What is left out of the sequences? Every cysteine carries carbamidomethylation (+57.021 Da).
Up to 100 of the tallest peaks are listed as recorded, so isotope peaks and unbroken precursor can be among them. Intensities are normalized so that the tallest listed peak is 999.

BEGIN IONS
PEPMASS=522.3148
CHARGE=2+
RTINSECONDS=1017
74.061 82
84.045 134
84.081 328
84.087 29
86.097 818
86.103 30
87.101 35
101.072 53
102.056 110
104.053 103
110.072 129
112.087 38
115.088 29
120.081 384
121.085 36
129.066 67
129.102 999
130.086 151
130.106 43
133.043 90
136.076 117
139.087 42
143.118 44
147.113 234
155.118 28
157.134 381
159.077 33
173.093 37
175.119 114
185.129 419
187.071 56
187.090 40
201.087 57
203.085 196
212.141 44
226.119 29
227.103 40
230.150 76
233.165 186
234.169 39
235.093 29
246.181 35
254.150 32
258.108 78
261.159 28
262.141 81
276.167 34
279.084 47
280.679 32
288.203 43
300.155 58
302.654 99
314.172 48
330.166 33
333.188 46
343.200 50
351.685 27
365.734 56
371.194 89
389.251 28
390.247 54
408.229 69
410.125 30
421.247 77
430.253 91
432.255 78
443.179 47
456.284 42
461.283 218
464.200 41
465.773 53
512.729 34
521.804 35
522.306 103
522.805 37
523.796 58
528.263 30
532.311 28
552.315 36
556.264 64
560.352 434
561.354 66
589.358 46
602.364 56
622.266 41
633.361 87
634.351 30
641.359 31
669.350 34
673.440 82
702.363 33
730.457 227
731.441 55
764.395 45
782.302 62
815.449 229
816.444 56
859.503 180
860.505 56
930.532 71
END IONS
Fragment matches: 147.113 y(1) +K, 390.247 y(3) +SR, 461.283 y(4) +A, 560.352 y(5) +V, 280.679 y(5)^2, 673.440 y(6) +I, 730.457 y(7) +G, 365.734 y(7)^2, 859.503 y(8) +E, 430.253 y(8)^2, 930.532 y(9) +A, 465.773 y(9)^2, 185.129 b(2) +LA, 314.172 b(3) +E, 371.194 b(4) +G, 129.102 y(1)-H2O, 130.086 y(1)-NH3, 421.247 y(8)-H2O^2, 157.134 a(2), 343.200 a(4), 258.108 internal AEG, 300.155 internal EGI, 84.045 immonium E-H2O, 84.081 immonium K-NH3, 86.097 immonium L/I, 102.056 immonium E, 112.087 immonium R-NH3, 87.101 immonium L/I+i, 130.106 y(1)-H2O+i, 561.354 y(5)+i, 860.505 y(8)+i
Peptide: LAEGIVASRK
Certainty: very strong
Monoisotopic mass: 1042.6135 Da; Mass error: +1.5 ppm; Explained intensity: 57%; Bond coverage: 8 of 9; Taxon: Echinococcus multilocularis; Neutral mass: 1042.615 Da
Probable second peptide in the scan: M[+15.9949]MMTSGAAVK/2 at m/z 521.74, with 246.181 y(2), 279.084 b(2), 410.125 b(3), 532.311 y(6), 633.361 y(7), 764.395 y(8)

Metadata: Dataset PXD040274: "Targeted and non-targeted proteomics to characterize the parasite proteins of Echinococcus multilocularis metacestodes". The sample originates from Echinococcus multilocularis. Proteins were proteolysed with trypsin. The fragmentation method was HCD.